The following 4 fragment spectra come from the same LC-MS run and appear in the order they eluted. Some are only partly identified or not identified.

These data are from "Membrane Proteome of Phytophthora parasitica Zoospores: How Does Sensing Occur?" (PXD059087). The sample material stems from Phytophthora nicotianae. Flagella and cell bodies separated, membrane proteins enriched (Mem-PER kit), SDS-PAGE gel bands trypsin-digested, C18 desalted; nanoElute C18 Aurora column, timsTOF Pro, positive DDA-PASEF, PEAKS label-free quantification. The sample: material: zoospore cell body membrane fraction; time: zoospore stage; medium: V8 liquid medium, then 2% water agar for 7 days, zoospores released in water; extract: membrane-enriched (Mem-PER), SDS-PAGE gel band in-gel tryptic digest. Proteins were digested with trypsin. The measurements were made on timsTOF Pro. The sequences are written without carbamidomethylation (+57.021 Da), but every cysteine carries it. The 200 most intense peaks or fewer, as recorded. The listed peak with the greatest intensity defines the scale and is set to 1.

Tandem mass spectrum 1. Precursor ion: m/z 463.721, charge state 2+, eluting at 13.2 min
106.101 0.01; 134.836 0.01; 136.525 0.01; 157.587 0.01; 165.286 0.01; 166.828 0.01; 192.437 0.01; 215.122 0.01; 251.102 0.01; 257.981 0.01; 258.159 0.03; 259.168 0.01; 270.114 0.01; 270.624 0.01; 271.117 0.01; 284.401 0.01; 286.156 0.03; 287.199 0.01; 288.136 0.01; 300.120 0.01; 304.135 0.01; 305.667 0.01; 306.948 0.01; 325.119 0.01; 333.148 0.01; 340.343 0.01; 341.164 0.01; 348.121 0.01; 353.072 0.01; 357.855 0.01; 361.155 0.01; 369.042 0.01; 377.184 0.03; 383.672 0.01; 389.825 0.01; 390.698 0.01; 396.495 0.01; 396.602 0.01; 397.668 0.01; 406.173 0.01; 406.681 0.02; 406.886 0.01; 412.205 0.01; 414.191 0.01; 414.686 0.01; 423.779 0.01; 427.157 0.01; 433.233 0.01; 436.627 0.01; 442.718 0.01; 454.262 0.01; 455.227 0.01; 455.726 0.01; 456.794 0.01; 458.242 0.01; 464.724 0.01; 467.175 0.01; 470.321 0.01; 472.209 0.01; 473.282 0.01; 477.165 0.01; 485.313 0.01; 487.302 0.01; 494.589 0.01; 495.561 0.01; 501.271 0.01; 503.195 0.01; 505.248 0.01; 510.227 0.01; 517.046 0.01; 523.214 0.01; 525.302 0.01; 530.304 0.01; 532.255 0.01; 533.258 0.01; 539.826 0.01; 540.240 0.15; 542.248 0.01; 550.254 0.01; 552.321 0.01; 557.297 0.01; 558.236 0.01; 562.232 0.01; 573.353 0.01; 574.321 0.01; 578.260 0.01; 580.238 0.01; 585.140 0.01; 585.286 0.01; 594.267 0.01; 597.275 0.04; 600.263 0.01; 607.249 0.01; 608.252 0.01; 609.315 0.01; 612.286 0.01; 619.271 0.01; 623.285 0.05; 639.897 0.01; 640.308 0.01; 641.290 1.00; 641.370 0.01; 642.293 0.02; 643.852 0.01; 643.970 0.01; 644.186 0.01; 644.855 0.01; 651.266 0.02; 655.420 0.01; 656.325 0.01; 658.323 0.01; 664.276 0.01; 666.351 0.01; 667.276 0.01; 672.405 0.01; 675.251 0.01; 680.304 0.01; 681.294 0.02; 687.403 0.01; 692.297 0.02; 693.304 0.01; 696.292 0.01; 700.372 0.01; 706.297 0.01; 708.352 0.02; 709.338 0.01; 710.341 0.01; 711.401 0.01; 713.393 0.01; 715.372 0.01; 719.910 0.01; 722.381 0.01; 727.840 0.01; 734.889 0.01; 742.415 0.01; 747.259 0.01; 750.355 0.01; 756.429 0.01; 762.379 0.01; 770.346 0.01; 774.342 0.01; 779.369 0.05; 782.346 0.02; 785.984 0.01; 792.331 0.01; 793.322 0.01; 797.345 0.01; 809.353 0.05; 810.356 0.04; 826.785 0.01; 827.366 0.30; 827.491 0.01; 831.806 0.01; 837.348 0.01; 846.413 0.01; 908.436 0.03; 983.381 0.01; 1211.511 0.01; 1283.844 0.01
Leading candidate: VWTYSDR
Match probability: 90%
Alternatives: n/a
Mods: none; Neutral mass: 925.427 Da
Peak labels: 377.184: y3; 540.240: y4; 270.624: y4++; 641.290: y5; 827.366: y6; 414.191: y6++; 286.156: b2; 523.214: y4-NH3; 623.285: y5-H2O; 809.353: y6-H2O; 532.255: b4-H2O; 258.159: a2; 251.102: int. YS; 288.136: int. WT; 467.175: int. TYSD; 533.258: b4-H2O isotope; 642.293: y5 isotope; 810.356: y6-H2O isotope

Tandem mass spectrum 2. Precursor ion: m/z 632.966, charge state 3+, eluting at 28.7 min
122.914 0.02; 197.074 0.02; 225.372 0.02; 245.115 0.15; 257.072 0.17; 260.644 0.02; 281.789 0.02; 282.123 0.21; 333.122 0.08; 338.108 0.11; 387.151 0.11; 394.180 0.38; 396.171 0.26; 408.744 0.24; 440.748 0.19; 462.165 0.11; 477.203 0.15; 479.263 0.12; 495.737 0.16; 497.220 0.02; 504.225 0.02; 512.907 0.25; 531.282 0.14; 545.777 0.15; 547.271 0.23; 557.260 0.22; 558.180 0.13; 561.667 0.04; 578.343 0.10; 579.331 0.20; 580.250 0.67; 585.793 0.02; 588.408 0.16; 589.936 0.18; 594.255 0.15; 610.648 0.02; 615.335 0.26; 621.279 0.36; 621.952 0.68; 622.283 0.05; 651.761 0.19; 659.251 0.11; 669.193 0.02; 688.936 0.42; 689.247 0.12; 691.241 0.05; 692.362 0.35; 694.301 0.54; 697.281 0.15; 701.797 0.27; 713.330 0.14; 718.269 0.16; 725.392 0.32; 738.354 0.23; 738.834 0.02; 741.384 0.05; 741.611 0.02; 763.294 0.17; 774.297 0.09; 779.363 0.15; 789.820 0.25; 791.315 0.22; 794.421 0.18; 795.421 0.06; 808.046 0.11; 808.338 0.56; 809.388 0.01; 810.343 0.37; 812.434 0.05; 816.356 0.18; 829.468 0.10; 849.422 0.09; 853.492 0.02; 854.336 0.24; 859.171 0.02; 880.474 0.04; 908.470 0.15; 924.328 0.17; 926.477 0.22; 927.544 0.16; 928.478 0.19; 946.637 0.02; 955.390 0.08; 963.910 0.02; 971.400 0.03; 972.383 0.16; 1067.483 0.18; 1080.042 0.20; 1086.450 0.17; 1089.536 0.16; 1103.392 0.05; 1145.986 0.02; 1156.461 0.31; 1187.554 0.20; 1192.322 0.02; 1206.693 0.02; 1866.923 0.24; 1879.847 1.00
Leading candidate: LHDLVFSNYNNWCSK
Match probability: 95%
Alternatives: n/a
Mods: only the fixed ones; Neutral mass: 1895.876 Da
Peak labels: 394.180: y3; 580.250: y4; 694.301: y5; 808.338: y6; 971.400: y7; 479.263: b4; 725.392: b6; 812.434: b7; 926.477: b8; 1089.536: b9; 282.123: y4-NH3++; 791.315: y6-NH3; 477.203: y7-H2O++; 651.761: y10-NH3++; 794.421: b7-H2O; 908.470: b8-H2O; 795.421: b7-H2O isotope

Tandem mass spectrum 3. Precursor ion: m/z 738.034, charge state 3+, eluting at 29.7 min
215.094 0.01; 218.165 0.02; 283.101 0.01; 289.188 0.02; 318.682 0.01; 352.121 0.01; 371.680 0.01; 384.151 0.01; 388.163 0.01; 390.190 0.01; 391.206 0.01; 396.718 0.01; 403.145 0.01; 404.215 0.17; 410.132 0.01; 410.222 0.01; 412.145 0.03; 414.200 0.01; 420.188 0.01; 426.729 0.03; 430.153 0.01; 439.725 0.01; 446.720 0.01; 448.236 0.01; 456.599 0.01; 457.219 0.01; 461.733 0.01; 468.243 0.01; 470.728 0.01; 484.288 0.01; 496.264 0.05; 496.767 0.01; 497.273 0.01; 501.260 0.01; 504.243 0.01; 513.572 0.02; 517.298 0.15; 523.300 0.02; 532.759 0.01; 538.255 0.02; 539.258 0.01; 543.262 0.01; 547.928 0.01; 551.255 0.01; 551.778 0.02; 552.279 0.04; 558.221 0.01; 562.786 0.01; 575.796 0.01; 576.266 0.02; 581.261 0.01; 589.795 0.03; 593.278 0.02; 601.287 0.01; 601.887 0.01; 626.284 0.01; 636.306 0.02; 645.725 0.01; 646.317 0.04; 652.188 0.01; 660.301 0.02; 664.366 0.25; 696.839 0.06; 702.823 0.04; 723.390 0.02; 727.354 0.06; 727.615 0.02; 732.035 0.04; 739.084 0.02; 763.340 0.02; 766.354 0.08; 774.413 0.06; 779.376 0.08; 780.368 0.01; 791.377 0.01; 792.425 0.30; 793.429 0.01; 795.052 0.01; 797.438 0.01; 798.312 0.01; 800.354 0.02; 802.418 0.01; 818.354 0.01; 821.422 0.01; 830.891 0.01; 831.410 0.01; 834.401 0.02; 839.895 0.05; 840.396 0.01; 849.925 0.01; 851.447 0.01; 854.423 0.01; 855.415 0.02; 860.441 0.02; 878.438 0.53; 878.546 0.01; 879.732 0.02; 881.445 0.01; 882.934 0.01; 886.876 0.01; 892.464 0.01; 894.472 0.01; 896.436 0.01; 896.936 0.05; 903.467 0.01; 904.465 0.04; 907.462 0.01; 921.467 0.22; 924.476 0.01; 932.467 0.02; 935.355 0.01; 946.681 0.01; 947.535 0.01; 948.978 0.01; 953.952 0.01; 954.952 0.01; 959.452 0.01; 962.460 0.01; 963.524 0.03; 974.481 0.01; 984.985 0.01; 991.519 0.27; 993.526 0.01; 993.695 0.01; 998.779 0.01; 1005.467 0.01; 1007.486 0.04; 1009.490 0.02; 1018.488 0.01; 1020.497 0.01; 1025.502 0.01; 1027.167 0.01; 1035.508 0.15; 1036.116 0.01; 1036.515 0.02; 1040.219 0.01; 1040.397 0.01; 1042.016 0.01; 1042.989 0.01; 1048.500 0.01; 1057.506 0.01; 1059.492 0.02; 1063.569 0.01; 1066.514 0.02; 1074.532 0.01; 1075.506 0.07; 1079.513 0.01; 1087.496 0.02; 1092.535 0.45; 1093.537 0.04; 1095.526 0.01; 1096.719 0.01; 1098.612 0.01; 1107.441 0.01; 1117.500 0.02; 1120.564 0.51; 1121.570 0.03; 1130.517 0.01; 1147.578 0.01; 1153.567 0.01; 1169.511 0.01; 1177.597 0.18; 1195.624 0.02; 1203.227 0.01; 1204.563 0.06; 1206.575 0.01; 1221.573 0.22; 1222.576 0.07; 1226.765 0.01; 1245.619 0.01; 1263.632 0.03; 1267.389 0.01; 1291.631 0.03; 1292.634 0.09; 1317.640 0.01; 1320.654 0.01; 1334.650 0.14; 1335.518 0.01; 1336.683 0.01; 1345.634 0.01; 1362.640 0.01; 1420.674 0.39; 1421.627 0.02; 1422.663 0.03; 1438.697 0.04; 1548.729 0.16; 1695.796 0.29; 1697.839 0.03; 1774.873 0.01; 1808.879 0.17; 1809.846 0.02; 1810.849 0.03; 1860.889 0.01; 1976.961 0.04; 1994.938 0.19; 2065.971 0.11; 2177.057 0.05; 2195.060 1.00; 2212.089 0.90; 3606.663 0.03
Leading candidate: not identified
Neutral mass: 2211.080 Da
Some peaks fit a peptide that may have been co-isolated: LGEHNIDVLEGNEQFINAAK/3 at m/z 737.71, with 289.188: y3; 551.255: b5; 878.438: b8; 991.519: b9; 1120.564: b10; 1291.631: b12; 1420.674: b13; 1548.729: b14; 1695.796: b15; 1808.879: b16

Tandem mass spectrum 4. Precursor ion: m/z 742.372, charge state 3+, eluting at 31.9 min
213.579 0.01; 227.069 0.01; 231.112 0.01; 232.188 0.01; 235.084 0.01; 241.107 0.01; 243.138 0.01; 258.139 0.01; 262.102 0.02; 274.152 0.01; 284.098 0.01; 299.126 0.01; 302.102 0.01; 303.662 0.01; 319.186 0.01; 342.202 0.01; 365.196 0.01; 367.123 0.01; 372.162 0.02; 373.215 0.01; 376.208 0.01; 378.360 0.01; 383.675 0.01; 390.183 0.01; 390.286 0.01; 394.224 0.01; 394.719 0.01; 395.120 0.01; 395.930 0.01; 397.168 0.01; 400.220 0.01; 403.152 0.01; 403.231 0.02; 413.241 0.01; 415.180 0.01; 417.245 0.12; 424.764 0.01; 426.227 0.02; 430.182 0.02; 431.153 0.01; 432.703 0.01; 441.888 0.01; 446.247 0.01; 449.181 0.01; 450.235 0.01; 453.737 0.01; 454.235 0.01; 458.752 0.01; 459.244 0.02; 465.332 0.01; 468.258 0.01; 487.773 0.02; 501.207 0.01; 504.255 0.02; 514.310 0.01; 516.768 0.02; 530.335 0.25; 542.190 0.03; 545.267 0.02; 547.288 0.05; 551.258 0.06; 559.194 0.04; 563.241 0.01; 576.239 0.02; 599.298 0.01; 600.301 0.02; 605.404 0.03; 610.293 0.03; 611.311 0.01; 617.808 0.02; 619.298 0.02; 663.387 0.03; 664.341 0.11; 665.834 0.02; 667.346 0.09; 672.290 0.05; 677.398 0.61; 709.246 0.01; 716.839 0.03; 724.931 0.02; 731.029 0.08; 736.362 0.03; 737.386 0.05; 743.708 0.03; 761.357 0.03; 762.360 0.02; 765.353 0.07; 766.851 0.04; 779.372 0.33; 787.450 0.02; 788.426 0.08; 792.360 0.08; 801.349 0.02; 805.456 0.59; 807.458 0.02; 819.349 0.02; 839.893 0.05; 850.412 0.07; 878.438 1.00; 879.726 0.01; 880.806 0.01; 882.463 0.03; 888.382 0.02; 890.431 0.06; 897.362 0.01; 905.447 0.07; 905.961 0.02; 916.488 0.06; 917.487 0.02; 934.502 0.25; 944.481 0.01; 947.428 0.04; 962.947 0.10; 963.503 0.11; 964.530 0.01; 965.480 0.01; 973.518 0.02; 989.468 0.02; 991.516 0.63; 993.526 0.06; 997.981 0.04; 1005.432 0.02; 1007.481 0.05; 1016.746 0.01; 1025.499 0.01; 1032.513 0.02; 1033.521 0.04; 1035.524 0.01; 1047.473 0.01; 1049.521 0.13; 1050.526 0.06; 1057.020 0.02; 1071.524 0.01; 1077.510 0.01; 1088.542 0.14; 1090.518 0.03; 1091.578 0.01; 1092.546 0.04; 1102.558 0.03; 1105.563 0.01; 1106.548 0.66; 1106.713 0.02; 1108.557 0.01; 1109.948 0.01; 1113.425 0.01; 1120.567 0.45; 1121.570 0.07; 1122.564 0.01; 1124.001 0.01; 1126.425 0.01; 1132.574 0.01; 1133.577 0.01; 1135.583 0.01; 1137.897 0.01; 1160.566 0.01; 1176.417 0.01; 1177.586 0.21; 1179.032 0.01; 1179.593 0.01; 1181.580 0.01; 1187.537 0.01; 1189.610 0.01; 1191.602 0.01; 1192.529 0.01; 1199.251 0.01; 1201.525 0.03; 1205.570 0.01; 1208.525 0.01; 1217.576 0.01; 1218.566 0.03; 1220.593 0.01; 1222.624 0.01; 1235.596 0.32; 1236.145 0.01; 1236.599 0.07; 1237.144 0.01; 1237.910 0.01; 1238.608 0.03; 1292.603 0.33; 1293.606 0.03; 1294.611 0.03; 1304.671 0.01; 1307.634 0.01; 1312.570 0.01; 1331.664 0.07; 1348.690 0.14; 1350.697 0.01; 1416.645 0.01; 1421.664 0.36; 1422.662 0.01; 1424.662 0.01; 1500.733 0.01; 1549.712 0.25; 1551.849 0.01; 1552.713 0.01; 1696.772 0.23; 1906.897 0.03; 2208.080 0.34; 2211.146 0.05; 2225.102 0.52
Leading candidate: none found
Neutral mass: 2224.094 Da
Some peaks fit a peptide that may have been co-isolated: LGEHNIEVLEGNEQFINAAK/3 at m/z 742.38, with 403.231: y4; 551.258: b5; 663.387: y6; 664.341: b6; 1191.602: b11; 1220.593: y11